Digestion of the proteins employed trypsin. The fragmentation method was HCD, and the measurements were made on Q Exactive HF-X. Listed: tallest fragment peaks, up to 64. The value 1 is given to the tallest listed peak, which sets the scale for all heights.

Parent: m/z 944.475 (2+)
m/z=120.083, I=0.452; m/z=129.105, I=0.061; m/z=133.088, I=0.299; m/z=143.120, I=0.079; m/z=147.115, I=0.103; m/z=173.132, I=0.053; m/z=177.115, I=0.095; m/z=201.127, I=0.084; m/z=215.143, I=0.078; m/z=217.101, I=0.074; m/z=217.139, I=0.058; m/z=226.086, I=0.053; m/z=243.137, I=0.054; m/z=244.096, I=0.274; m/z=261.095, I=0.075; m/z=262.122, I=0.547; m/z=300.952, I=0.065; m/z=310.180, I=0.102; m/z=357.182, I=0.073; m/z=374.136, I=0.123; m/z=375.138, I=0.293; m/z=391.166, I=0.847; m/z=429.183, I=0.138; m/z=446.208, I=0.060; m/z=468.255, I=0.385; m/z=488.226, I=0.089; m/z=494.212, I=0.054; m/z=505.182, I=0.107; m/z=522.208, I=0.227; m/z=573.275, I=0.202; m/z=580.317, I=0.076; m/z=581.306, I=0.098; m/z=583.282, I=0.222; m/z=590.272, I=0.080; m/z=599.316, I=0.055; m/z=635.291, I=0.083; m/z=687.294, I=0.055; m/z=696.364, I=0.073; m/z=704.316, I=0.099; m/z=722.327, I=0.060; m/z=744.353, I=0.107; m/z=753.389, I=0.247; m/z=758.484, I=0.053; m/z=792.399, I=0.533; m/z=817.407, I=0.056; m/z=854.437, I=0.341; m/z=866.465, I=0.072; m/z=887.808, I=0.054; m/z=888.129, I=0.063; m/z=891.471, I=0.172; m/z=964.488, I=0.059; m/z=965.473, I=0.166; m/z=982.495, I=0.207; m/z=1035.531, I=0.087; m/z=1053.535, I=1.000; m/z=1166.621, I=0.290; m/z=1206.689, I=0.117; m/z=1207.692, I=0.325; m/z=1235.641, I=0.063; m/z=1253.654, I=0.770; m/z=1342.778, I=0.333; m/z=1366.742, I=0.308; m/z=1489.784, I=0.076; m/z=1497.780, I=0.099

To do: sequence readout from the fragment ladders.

The precursor has m/z 944.475 and charge 2+, which gives a neutral mass of 1886.935 Da.

y ions read from the C-terminal end; the starting point is water plus a proton (19.018):
y1 147.115: +128.097 = K
y2 310.180: +163.065 = Y
y4 468.255: +158.075 = a gap that fits A + S, or G + T (order open)
y5 583.282: +115.027 = D
y6 696.364: +113.082 = L/I
y7 753.389: +57.025 = G
y8 854.437: +101.048 = T
y9 982.495: +128.058 = Q
y10 1053.535: +71.040 = A
y11 1166.621: +113.086 = L/I
y12 1253.654: +87.033 = S
y13 1366.742: +113.088 = L/I
y14 1497.780: +131.038 = M
Interval from the last y ion to the full peptide (MH+): 390.16 = an unread stretch

b fragments, read from the N-terminus, starting with one proton (1.007):
b2 262.122: +261.115 = a gap that fits F + N (order open)
b3 391.166: +129.044 = E
b4 522.208: +131.042 = M
b5 635.291: +113.083 = L/I
b6 722.327: +87.036 = S

That gives <261.115>EMLSLAQTGLD<158.075>YK; these steps do not settle the rest. L = Leu or Ile.

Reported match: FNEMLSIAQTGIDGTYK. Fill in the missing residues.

- FN: calculated 261.111, observed 261.115
- GT: calculated 158.069, observed 158.075
Whole peptide: calculated 1886.908 Da, measured 1886.935.

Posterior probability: 0.99
Interpreted peaks: 1053.535 = y10; 391.166 = b3; 1253.654 = y12; 262.122 = b2; 120.083 = imm F; 468.255 = y4; 854.437 = y8; 1366.742 = y13; 375.138 = internal NEM; 1166.621 = y11; 244.096 = internal NE; 753.389 = y7; 522.208 = b4; 583.282 = y5; 982.495 = y9; 965.473 = y9-NH3; 374.136 = b3-NH3; 505.182 = b4-NH3; 147.115 = y1; 310.180 = y2; 704.316 = b6-H2O; 1497.780 = y14; 488.226 = internal NEML; 1035.531 = y10-H2O; 201.127 = internal LS; 635.291 = b5; 261.095 = internal EM; 696.364 = y6; 1235.641 = y12-H2O; 129.105 = y1-H2O; 722.327 = b6; 964.488 = y9-H2O; 817.407 = b7-H2O; 494.212 = a4; 173.132 = internal LS-CO; 226.086 = internal NE-H2O